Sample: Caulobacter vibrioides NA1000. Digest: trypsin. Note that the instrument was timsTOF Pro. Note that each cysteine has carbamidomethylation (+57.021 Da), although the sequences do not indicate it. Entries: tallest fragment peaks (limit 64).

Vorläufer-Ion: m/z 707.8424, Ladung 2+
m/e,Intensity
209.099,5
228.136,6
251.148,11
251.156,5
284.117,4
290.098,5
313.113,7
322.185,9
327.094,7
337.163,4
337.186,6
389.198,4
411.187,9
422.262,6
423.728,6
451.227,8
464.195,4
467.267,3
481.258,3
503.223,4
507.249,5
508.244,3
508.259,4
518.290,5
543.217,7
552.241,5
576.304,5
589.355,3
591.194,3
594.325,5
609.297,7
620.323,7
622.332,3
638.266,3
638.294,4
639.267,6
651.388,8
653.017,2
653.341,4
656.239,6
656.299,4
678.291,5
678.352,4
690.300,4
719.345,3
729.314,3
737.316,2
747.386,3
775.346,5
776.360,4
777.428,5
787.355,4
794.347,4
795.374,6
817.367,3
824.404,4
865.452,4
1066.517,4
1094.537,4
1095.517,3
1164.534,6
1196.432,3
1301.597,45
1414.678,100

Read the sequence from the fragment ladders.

Precursor m/z 707.8424 at 2+ works out to 1413.670 Da neutral mass.

y series (read from the C-terminus; start 19.018, water plus a proton):
y ion 464.195: +445.177 = a gap, not read here
y ion 638.266: +174.071 = maybe S + S
y ion 794.347: +156.081 = a mass that would fit G + V
y ion 1164.534: +370.187 = a gap, not read here
y ion 1301.597: +137.063 = H
Intact peptide (MH+) less the final y ion: 113.08 = L/I

Here is the b series, read from the N-terminus and starting from a proton (1.007):
b2 251.148: +250.141 = a mass that would fit H + L/I
b3 322.185: +71.037 = A
b4 451.227: +129.042 = E
b5 508.259: +57.032 = G
b7 678.352: +170.093 = a mass that would fit A + V, or G + L/I
b8 777.428: +99.076 = V
b ion 1066.517: +289.089 = a mass that would fit C(+57.02) + E
From the final b ion to the whole peptide (MH+ minus water): 330.15 = a gap, not read here

The complement of y 794.347 lies 113.08 from b 508.259: L/I
The complement of y 794.347 lies 57.01 from b 678.352: G
The complement of y 464.195 lies 115.03 from b 1066.517: D

These singly charged ions give only part of the sequence: LHAEGLGV[174.071 Da]D[330.15 Da]. I and L are not distinguished.

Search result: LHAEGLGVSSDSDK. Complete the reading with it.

- SS: calculated 174.064, observed 174.071
- SDK: calculated 330.154, observed 330.15
Its calculated mass is 1413.674 Da, and the precursor gives 1413.670.

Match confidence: confident, 99%
Interpreted peaks: 1414.678 is precursor; 1301.597 is y13; 251.148 is b2; 322.185 is b3; 451.227 is b4; 1164.534 is y12; 423.728 is b9-H2O^2; 290.098 is internal SSD; 777.428 is b8; 794.347 is y8; 508.259 is b5; 678.352 is b7; 1066.517 is b11; 464.195 is y4; 638.266 is y6